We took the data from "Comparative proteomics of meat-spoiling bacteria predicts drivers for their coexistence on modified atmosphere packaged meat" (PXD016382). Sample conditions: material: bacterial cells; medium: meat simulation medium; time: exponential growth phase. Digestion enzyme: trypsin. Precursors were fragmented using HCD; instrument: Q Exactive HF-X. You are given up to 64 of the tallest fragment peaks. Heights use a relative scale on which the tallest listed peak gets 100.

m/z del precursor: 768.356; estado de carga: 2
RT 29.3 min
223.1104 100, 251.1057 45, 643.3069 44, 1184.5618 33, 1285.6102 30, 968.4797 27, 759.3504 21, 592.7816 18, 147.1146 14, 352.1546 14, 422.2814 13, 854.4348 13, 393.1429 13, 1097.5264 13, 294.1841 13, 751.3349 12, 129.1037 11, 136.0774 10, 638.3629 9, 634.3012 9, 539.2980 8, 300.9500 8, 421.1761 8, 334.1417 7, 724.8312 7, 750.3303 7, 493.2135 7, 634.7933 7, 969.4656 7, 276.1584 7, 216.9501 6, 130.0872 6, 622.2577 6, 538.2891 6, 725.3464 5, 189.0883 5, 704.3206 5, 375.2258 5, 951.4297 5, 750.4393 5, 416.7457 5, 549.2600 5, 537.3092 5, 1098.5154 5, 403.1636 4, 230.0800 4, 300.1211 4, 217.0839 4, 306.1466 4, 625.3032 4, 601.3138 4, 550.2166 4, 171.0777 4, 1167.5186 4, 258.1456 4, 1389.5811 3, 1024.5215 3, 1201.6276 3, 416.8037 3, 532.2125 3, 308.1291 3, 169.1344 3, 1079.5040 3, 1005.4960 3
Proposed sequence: SYTSENSETDKFK
Confidence: secure, 99%
PTMs: none | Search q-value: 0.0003
Labelled peaks:
223.1104 100 a2, 251.1057 45 b2, 643.3069 44 y11++, 1184.5618 33 y10, 1285.6102 30 y11, 968.4797 27 y8, 759.3504 21 precursor-H2O++, 592.7816 18 y10++, 147.1146 14 y1, 352.1546 14 b3, 422.2814 13 y3, 854.4348 13 y7, 393.1429 13 ?, 1097.5264 13 y9, 294.1841 13 y2, 751.3349 12 ?, 129.1037 11 y1-H2O, 136.0774 10 imm. Y, 638.3629 9 y5, 634.3012 9 y11-H2O++, 539.2980 8 ?, 300.9500 8 ?, 421.1761 8 b4-H2O, 334.1417 7 b3-H2O, 724.8312 7 ?, 750.3303 7 ?, 493.2135 7 ?, 634.7933 7 y11-NH3++, 969.4656 7 ?, 276.1584 7 ?, 216.9501 6 ?, 130.0872 6 y1-NH3, 622.2577 6 ?, 538.2891 6 ?, 725.3464 5 ?, 189.0883 5 TS internal, 704.3206 5 ?, 375.2258 5 ?, 951.4297 5 ?, 750.4393 5 ?, 416.7457 5 ?, 549.2600 5 y9++, 537.3092 5 y4, 1098.5154 5 ?, 403.1636 4 ?, 230.0800 4 ?, 300.1211 4 ?, 217.0839 4 SE internal, 306.1466 4 ?, 625.3032 4 ?, 601.3138 4 ?, 550.2166 4 b5-H2O, 171.0777 4 TS-H2O internal, 1167.5186 4 ?, 258.1456 4 ?, 1389.5811 3 ?, 1024.5215 3 ?, 1201.6276 3 ?, 416.8037 3 ?, 532.2125 3 ?, 308.1291 3 ?, 169.1344 3 ?, 1079.5040 3 y9-H2O, 1005.4960 3 ?